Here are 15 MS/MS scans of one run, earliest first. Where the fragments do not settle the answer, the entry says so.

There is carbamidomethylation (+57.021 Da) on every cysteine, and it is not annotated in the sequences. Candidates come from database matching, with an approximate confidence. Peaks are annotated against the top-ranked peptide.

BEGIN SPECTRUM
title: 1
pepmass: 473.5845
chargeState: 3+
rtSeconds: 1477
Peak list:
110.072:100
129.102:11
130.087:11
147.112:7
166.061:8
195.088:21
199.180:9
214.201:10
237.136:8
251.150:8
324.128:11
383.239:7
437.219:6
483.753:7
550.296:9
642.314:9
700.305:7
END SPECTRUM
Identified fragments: 110.072 = imm H | 129.102 = y1-H2O | 130.087 = y1-NH3 | 147.112 = y1 | 195.088 = int HG | 199.180 = a2 | 237.136 = int HV | 251.150 = int LH | 324.128 = int HGE | 383.239 = y3 | 550.296 = b5 | 642.314 = y6
Candidates, best first:
1. ILHGELNSGDHVK: 0.90

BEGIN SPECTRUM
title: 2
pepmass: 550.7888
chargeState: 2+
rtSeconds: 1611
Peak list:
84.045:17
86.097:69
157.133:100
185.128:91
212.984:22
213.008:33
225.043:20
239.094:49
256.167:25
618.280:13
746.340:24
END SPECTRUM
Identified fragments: 84.045 = imm E-H2O | 86.097 = imm L/I | 157.133 = a2 | 185.128 = b2 | 256.167 = b3 | 618.280 = y5 | 746.340 = y6
Candidates, best first:
1. ALAVQERDAQ: 0.90

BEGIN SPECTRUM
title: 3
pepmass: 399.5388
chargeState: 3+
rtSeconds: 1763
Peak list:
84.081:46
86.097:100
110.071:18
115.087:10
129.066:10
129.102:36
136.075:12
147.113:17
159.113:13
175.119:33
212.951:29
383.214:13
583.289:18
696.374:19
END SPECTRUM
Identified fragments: 86.097 = imm L/I | 110.071 = imm H | 129.066 = b2 | 175.119 = y1 | 383.214 = y3 | 583.289 = y5 | 696.374 = y6
Candidates, best first:
1. AGDASVLAEHAR: 0.90

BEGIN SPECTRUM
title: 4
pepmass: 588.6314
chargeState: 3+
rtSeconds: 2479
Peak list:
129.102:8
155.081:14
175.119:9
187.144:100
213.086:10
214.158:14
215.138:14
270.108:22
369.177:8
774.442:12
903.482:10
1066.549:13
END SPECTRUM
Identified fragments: 155.081 = int PG | 175.119 = y1 | 187.144 = a2 | 213.086 = int DP | 215.138 = b2 | 270.108 = int DPG | 369.177 = int DPGV | 774.442 = y6 | 903.482 = y7 | 1066.549 = y8
Candidates, best first:
1. TLDPGVDYEVDEKKR: 0.90

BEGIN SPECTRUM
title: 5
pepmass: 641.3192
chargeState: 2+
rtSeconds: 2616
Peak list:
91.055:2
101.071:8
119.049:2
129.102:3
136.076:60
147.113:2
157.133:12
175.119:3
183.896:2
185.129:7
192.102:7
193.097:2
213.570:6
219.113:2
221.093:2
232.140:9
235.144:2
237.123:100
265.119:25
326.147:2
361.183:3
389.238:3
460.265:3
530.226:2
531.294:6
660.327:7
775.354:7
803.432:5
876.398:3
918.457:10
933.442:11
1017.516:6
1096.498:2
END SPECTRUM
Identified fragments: 129.102 = y1-H2O | 136.076 = imm Y | 147.113 = y1 | 157.133 = int AL-CO | 185.129 = int AL | 237.123 = a2 | 265.119 = b2 | 389.238 = y3 | 803.432 = y8 | 918.457 = y9 | 1017.516 = y10
Candidates, best first:
1. TYVDGANTALEK: 0.90

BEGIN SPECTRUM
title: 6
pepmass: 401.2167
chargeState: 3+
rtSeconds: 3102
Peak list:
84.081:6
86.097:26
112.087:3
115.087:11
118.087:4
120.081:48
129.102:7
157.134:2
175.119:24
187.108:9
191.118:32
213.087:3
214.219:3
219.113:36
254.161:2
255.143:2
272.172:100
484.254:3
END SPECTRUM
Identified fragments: 86.097 = imm L/I | 112.087 = imm R-NH3 | 175.119 = y1 | 213.087 = b2 | 254.161 = y2-H2O | 255.143 = y2-NH3 | 272.172 = y2 | 484.254 = y4
Candidates, best first:
1. DPLIAHAPDPR: 0.90

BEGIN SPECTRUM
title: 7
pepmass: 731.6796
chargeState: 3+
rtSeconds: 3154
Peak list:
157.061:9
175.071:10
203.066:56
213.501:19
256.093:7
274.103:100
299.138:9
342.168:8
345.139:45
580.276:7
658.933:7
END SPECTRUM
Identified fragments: 175.071 = a2 | 203.066 = b2 | 256.093 = b3-H2O | 274.103 = b3 | 345.139 = b4 | 580.276 = y5
Candidates, best first:
1. SDAAIQTSGGTTWTHVTM[+15.9949]NAK: 0.60

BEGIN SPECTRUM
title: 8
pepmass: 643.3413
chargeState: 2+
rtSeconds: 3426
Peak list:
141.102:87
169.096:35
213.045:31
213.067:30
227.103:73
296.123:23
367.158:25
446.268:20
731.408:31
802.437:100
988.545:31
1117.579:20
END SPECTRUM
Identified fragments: 141.102 = a2 | 169.096 = b2 | 227.103 = int PE | 367.158 = b4-H2O | 446.268 = y4 | 731.408 = y7 | 802.437 = y8 | 988.545 = y10 | 1117.579 = y11
Candidates, best first:
1. APESVAAVDTLGR: 0.90

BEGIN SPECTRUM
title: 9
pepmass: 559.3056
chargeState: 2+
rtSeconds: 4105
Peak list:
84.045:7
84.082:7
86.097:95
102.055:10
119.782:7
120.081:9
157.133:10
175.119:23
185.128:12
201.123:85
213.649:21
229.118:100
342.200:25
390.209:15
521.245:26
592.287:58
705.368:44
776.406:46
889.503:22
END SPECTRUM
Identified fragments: 84.045 = imm E-H2O | 86.097 = imm L/I | 102.055 = imm E | 157.133 = int LA-CO | 175.119 = y1 | 185.128 = int LA | 201.123 = a2 | 229.118 = b2 | 342.200 = b3 | 390.209 = y4 | 521.245 = y5 | 592.287 = y6 | 705.368 = y7 | 776.406 = y8 | 889.503 = y9
Candidates, best first:
1. VELAIAMSGAR: 0.99

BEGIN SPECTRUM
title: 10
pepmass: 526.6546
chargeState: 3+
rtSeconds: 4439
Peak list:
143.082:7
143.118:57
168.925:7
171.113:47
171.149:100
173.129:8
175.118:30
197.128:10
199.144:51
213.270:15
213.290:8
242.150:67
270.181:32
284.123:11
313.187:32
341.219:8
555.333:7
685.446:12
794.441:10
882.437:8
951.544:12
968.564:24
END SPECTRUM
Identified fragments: 143.082 = int AA | 143.118 = int VA-CO | 171.113 = int VA | 171.149 = a2 | 175.118 = y1 | 197.128 = int VP | 199.144 = b2 | 242.150 = int VAA | 270.181 = b3 | 284.123 = int PAD | 313.187 = int AAVA | 341.219 = b4 | 555.333 = y5-NH3 | 685.446 = y6 | 951.544 = y9-NH3 | 968.564 = y9
Candidates, best first:
1. VVAAVAVPADIGALRR: 0.90

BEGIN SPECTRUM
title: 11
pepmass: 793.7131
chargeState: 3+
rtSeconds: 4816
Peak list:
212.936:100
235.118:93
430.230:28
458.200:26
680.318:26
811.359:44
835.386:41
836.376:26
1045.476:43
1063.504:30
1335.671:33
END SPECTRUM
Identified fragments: 235.118 = int PH | 430.230 = y4 | 458.200 = b4 | 680.318 = y6 | 811.359 = y7 | 835.386 = b7 | 1045.476 = y9 | 1063.504 = b9
Candidates, best first:
1. RGEDYTILDTVAPHMSYGPEK: 0.90

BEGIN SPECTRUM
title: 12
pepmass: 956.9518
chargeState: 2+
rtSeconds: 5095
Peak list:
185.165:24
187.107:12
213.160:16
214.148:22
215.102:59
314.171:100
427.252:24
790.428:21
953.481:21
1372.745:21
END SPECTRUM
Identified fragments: 185.165 = a2 | 213.160 = b2 | 790.428 = y8 | 953.481 = y9
Candidates, best first:
1. LVDTSDEEAYGAAMATIR: 0.60

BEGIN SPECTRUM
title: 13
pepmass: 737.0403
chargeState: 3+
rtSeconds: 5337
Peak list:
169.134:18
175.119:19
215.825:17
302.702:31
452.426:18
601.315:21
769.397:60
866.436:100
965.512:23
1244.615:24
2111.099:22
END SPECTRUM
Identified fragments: 175.119 = y1 | 601.315 = b5 | 769.397 = b7 | 866.436 = y8 | 965.512 = y9 | 1244.615 = b12
Candidates, best first:
1. RFAPEPAFAADAVGTADLYAR: 0.90

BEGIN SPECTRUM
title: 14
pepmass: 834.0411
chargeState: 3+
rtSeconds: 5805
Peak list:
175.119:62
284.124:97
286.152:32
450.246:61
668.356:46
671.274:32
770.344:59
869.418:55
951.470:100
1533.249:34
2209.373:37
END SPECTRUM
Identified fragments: 175.119 = y1 | 284.124 = int GPE | 286.152 = y2-NH3 | 450.246 = y3 | 668.356 = y5 | 671.274 = b6 | 770.344 = b7 | 869.418 = b8 | 951.470 = y8
Candidates, best first:
1. GFDHVDVVYESGEDGPEAFFQR: 0.90

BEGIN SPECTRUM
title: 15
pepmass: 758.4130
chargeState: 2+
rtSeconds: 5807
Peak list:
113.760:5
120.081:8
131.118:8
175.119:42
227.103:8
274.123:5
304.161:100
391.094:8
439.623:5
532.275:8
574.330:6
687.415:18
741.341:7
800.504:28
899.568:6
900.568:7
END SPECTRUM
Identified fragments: 175.119 = y1 | 274.123 = b2 | 391.094 = int CDD | 574.330 = y6 | 687.415 = y7 | 800.504 = y8 | 899.568 = y9 | 900.568 = y9+i
Candidates, best first:
1. LCDDLVIIAGGTIR: 0.65
2. LCDDLVILAGGTIR: 0.25

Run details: Species of origin: Microbacterium sp. LEw-1055. The sample: strain: Viu22. Digestion: trypsin. The instrument in this experiment was Q Exactive HF.